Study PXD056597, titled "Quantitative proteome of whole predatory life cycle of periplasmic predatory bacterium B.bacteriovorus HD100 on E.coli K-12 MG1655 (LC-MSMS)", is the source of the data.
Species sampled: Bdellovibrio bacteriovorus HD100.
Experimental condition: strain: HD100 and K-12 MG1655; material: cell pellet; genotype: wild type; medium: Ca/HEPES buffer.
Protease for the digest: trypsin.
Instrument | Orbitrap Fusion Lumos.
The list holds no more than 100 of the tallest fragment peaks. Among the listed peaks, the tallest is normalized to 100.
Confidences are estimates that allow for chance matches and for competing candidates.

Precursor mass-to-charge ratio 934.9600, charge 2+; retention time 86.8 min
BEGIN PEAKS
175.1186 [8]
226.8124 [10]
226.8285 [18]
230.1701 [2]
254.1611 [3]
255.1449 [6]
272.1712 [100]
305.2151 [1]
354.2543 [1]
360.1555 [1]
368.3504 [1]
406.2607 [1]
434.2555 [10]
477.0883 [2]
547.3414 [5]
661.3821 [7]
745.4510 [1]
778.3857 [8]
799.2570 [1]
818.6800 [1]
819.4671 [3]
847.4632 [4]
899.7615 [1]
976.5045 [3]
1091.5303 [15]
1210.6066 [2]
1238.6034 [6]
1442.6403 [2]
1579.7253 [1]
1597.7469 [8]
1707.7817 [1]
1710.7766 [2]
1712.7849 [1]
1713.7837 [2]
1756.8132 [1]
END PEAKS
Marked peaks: 175.1186 [y1 +R], 272.1712 [y2 +P], 778.3857 [y6], 434.2555 [b1 +(tmtpro)-E], 547.3414 [b2 +L], 661.3821 [b3 +N], 847.4632 [b4 +W], 976.5045 [b5 +E], 1091.5303 [b6 +D], 1238.6034 [b7 +F], 1597.7469 [b10 +PFD], 254.1611 [y2-H2O], 255.1449 [y2-NH3], 1579.7253 [b10-H2O], 406.2607 [a1], 819.4671 [a4], 1210.6066 [a7], 360.1555 [DFP internal], 305.2151 [intact tag]
Top candidate: (tmtpro)-ELNWEDFPFDPR, 99%
PTMs: a TMTpro tag on the N-terminus
Chemical formula: C81[13C]7H122N18[15N]2O25
Calculated mass: 1867.9066 Da
Bonds covered: 9 of 11
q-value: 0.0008
Protein match: Predicted exonuclease of the beta-lactamase family (Bd2036, Q6MLH4)
Position in protein: 41-52
Protein's organism: Bdellovibrio bacteriovorus
Observed mass: 1867.905 Da